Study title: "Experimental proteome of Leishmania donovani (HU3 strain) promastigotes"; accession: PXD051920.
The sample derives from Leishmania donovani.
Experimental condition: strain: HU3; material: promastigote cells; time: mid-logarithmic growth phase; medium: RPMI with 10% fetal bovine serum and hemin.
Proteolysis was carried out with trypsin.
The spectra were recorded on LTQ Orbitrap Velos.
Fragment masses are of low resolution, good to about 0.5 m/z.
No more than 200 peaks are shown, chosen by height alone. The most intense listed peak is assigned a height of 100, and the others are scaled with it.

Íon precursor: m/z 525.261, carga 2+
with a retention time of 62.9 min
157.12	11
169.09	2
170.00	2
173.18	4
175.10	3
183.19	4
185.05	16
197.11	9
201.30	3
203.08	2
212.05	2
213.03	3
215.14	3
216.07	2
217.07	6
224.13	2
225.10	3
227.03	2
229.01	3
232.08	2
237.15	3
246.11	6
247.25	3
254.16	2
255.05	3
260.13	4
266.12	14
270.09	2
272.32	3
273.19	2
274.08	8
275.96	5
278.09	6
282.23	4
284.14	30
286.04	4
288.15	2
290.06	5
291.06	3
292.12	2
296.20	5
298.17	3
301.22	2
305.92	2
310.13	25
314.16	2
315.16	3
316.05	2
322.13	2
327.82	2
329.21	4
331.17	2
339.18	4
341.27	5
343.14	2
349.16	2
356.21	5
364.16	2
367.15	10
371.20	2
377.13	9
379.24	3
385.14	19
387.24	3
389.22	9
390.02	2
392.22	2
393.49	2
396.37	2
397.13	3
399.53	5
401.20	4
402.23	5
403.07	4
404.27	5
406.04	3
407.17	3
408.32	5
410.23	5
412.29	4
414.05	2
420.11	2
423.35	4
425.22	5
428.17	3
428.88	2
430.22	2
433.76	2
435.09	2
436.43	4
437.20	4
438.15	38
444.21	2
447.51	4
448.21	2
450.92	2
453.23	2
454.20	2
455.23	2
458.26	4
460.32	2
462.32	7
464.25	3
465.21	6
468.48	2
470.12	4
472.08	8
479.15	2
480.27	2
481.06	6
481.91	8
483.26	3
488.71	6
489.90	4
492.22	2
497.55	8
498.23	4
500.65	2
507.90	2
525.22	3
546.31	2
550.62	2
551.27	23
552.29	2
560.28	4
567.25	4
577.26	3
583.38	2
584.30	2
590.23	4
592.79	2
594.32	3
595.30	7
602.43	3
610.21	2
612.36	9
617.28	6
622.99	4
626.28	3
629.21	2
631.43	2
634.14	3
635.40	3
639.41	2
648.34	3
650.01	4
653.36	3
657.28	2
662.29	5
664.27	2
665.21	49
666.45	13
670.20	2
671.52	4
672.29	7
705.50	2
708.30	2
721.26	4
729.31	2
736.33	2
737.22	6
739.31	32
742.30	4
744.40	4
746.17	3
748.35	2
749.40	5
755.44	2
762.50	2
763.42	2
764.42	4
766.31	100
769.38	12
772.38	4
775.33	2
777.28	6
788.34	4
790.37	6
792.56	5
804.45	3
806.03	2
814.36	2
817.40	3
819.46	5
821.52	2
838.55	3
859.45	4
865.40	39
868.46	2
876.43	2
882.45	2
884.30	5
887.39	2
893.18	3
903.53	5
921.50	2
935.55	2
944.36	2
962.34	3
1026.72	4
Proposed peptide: SPVTNIC[Carbamidomethyl]MK [firm, 99%]
Modifications: carbamidomethylation on C7; Chemical formula: C43H76N12O14S2; Calculated mass: 1048.5045 Da; Matched intensity: 37%; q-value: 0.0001; Order not fixed by the main ion series: M8-K9
What each peak is: a2 at 157.12, b2 at 185.05, b3-H2O at 266.12, y2 at 278.09, b3 at 284.14, b4-H2O at 367.15, b4 at 385.14, y3 at 438.15, y8++ at 481.91, y4 at 551.27, y4 M+1 at 552.29, b6-H2O at 594.32, b6-NH3 at 595.30, b6 at 612.36, y5 at 665.21, y6-H2O at 748.35, y6 at 766.31, b7 at 772.38, y7 at 865.40